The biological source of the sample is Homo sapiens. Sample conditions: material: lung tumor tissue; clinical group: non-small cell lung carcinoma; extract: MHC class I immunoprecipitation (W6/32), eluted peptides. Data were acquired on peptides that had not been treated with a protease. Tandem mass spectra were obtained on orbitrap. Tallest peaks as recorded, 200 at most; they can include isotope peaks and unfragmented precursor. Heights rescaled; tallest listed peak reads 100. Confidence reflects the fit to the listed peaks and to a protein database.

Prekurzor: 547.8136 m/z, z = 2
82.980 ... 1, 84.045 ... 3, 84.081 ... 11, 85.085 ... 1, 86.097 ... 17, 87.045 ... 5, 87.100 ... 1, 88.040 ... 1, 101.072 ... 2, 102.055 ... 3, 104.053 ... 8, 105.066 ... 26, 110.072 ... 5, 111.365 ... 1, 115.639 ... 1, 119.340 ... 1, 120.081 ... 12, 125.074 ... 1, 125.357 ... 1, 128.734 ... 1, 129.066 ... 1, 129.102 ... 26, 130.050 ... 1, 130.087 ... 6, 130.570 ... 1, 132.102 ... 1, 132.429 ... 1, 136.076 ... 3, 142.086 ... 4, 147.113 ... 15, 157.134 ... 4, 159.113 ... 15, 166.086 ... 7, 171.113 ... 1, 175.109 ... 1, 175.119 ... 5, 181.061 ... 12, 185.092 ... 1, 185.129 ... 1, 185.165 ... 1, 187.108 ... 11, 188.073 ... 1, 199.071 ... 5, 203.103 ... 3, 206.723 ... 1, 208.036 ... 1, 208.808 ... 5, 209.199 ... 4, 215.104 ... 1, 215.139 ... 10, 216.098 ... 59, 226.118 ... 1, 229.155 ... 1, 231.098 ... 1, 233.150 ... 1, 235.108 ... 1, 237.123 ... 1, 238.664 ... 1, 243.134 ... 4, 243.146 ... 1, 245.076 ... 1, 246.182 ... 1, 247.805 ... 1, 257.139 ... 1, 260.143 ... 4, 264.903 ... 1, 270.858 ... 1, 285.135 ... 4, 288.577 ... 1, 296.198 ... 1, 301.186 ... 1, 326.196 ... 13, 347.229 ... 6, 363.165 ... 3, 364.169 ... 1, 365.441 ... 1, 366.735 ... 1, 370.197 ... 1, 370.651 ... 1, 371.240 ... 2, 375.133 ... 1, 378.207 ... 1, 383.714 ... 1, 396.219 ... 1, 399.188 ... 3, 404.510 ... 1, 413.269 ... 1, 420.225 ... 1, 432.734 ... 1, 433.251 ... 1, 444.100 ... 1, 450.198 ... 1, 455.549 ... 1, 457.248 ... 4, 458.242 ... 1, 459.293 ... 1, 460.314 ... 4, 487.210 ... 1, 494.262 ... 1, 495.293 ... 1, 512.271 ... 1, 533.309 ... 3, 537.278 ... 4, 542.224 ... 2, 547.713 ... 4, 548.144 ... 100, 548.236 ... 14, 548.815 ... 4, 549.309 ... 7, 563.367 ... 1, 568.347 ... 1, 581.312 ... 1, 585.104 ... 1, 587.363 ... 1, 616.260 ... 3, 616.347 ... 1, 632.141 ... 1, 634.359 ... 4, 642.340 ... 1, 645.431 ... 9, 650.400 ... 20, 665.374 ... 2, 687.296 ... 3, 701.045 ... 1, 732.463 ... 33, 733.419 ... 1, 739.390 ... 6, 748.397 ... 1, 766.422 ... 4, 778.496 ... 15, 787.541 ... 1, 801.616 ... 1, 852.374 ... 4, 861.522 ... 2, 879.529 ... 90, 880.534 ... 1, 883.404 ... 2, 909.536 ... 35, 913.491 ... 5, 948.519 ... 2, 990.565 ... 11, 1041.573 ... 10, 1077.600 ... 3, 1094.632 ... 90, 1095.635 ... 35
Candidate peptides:
* SQFSGKITVK [99%]
Modified residues: none
Elemental formula: C49H83N13O15
Monoisotopic mass: 1093.6132 Da
Precursor error: -0.5 ppm
Explained intensity: 35%
Backbone bonds with an ion: 7 of 9
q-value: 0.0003
Observed mass: 1093.613 Da
Stretches of unproven order: S1-Q2, G5-K6
Peak identities: [(879.529, "y8"), (216.098, "b2"), (732.463, "y7"), (129.102, "y1-H2O"), (86.097, "imm. L/I"), (147.113, "y1"), (120.081, "imm. F"), (990.565, "y9-NH3"), (84.081, "imm. K-NH3"), (645.431, "y6"), (347.229, "y3"), (130.087, "y1-NH3"), (199.071, "b2-NH3"), (460.314, "y4"), (84.045, "imm. Q-NH3"), (363.165, "b3"), (861.522, "y8-H2O"), (101.072, "imm. Q"), (948.519, "b9"), (748.397, "b7"), (246.182, "y2"), (420.225, "int FSGK"), (495.293, "y9-H2O²⁺"), (229.155, "y2-NH3"), (450.198, "b4"), (366.735, "y7²⁺"), (364.169, "b3 iso1"), (85.085, "imm. K-NH3 iso1"), (87.100, "imm. L/I iso1"), (880.534, "y8 iso1")]